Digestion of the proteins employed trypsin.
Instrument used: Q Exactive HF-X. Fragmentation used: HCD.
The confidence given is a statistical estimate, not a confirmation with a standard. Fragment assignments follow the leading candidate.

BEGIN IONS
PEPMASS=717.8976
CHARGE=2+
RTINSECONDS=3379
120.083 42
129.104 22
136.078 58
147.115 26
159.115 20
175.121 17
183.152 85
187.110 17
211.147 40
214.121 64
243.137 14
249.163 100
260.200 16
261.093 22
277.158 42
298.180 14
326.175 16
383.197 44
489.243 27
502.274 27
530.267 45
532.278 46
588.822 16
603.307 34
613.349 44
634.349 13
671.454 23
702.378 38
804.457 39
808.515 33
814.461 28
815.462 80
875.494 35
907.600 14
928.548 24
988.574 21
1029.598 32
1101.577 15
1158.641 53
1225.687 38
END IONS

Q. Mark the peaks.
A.
imm. Y: 136.078
y1: 175.121
a2: 249.163
b2: 277.158
b4-H2O: 489.243
y4: 603.307
y5: 702.378
y6: 815.462
y7: 928.548
y8: 1029.598
y9: 1158.641

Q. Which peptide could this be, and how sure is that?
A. YIETILVNWQR (confidence 99%)

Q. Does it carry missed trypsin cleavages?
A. It has none.

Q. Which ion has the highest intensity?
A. mz=249.163; ion=a2; description=the first 2 residues (YI), charge 1+, minus CO

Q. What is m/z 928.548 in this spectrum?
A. The signal at m/z 928.548 corresponds to y7, namely the last 7 residues (ILVNWQR), charge 1+.

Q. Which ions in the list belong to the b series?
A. b2.